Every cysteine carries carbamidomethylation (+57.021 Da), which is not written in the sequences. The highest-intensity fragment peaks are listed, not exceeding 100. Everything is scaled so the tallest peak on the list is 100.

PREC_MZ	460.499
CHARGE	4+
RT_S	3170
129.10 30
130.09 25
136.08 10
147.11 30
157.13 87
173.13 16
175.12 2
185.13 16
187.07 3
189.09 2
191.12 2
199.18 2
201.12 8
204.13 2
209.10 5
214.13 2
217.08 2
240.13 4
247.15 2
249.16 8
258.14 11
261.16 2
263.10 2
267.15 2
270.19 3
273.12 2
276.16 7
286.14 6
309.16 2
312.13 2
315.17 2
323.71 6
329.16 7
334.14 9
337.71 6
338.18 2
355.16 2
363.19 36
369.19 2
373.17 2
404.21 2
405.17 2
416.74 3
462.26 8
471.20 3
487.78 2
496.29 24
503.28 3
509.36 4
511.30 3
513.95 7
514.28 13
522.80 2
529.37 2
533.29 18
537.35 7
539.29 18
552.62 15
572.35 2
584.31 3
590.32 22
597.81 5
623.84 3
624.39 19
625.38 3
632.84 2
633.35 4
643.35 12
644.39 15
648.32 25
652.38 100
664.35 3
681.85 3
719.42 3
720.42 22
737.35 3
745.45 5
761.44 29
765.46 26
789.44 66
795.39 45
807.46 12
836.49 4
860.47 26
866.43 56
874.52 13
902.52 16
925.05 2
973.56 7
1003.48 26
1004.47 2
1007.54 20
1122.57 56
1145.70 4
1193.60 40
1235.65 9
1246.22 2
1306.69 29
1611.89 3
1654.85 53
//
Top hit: ALN(+0.98)GRPLLHAFDAVSEK
Reliability: fair
Matched peaks: 130.09 [y1-NH3+], 147.11 [y1+], 157.13 [a2+], 185.13 [b2+], 258.14 [y2-H2O+], 267.15 [y5++], 276.16 [y2+], 286.14 [internal LN(+0.98)G], 329.16 [internal N(+0.98)GR], 334.14 [internal AFD], 363.19 [y3+], 462.26 [y4+], 471.20 [internal HAFD], 513.95 [y14+++], 522.80 [b10++], 533.29 [y5+], 648.32 [y6+], 795.39 [y7+], 836.49 [b8+], 866.43 [y8+], 973.56 [b9+], 1003.48 [y9+], 1306.69 [b12+], 1654.85 [y15+]

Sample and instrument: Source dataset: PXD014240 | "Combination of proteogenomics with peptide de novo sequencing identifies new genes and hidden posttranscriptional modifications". The sample was obtained from Sordaria macrospora. Conditions of this sample: strain: R19027 (wild type); genotype: wild type; genome: PRJNA391581; material: mycelium; time: 7 days; medium: BMM liquid medium; method: trypsin digestion, pH 8. The peptides come from proteins digested with trypsin.